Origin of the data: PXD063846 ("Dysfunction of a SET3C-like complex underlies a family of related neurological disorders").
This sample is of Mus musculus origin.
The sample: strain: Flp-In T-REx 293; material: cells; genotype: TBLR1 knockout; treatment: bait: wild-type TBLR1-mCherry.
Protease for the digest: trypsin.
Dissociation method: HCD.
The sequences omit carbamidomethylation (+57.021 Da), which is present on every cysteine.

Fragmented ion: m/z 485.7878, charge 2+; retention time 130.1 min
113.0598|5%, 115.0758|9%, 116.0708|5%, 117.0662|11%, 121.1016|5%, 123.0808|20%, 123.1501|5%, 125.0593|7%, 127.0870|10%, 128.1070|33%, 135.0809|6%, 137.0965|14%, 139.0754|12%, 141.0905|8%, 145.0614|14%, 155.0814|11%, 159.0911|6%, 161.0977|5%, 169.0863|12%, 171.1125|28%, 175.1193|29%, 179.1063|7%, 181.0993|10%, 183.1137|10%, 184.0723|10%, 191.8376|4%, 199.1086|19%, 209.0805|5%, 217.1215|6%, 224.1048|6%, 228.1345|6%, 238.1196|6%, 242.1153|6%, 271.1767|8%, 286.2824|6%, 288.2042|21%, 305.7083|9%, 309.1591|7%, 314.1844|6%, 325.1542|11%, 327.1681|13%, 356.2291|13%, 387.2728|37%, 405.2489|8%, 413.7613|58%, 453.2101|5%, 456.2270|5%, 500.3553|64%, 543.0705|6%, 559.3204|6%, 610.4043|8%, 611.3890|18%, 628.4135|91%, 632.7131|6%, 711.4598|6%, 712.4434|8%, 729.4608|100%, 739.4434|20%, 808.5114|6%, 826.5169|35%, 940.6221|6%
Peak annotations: {"175.1193": "y1 +R", "288.2042": "y2 +L", "387.2728": "y3 +V", "500.3553": "y4 +L", "628.4135": "y5 +Q", "729.4608": "y6 +T", "826.5169": "y7 +P", "413.7613": "y7²⁺", "145.0614": "b2 +SG", "242.1153": "b3 +P", "271.1767": "y2-NH3", "611.3890": "y5-NH3", "711.4598": "y6-H2O", "712.4434": "y6-NH3", "356.2291": "y6-H2O²⁺", "808.5114": "y7-H2O", "405.2489": "y7-NH3²⁺", "224.1048": "b3-H2O", "325.1542": "b4-H2O", "453.2101": "b5-H2O", "117.0662": "a2", "127.0870": "internal GP-CO", "155.0814": "internal GP", "171.1125": "internal PT-CO", "181.0993": "internal PT-H2O", "199.1086": "internal PT", "309.1591": "internal PTQ-H2O", "327.1681": "internal PTQ"}
Likeliest peptide: SGPTQLVLR (confidence 0.99)
PTMs: none
Precursor error: +0.3 ppm
Share of listed intensity explained: 70%
Bond coverage: 7 of 8
Protein match: F-box-like/WD repeat-containing protein TBL1XR1 (Tbl1xr1, Q8BHJ5)
Position in protein: 204-212
Protein's organism: Mus musculus
Neutral mass: 969.561 Da